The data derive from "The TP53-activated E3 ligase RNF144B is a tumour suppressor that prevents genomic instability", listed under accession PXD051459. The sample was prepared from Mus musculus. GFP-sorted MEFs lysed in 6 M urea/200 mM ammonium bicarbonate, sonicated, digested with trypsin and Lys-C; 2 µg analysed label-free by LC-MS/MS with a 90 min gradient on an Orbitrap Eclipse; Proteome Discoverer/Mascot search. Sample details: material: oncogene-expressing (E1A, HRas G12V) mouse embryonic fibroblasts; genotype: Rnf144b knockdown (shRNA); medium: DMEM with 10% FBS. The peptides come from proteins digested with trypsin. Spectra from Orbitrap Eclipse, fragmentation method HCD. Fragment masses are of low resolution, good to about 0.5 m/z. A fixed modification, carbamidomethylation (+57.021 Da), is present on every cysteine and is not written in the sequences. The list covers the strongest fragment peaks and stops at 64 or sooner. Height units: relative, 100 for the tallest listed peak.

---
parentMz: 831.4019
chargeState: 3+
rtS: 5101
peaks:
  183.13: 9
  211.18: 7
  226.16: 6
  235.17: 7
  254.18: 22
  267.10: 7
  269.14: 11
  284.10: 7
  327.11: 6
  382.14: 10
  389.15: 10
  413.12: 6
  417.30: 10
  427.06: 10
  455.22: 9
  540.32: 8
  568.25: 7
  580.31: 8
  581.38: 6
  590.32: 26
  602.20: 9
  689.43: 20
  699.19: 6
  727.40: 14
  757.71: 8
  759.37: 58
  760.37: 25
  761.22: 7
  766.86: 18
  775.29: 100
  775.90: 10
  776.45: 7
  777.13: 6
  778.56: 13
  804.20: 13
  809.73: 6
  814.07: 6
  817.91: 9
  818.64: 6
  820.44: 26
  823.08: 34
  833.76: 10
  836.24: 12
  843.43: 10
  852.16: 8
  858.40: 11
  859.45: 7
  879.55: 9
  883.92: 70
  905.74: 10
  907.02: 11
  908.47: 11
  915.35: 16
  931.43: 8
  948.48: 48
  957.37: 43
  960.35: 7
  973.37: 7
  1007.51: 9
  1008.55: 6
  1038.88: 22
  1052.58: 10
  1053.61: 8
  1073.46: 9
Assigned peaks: y3 at 389.15, y5^2 at 267.10, y7 at 759.37, y8 at 858.40, y10 at 1052.58, y16^2 at 883.92, y17^2 at 957.37, y18^2 at 1038.88, b3 at 254.18, b4 at 417.30, b5 at 580.31, b6 at 727.40, b14^2 at 817.91, b16-H2O^2 at 907.02, a3 at 226.16, y7 isotope at 760.37, y8 isotope at 859.45, y10 isotope at 1053.61
Proposed peptides:
- PGVYYFPWEVSDGHVPEGSTLR (prob. 0.90)
Modified residues: none; Calculated monoisotopic mass: 2491.1808 Da; Intensity explained: 37%; Residues the ladder does not order: P1-V3, P7-D12, G13-H14, P16-E17, G18-S19, T20-R22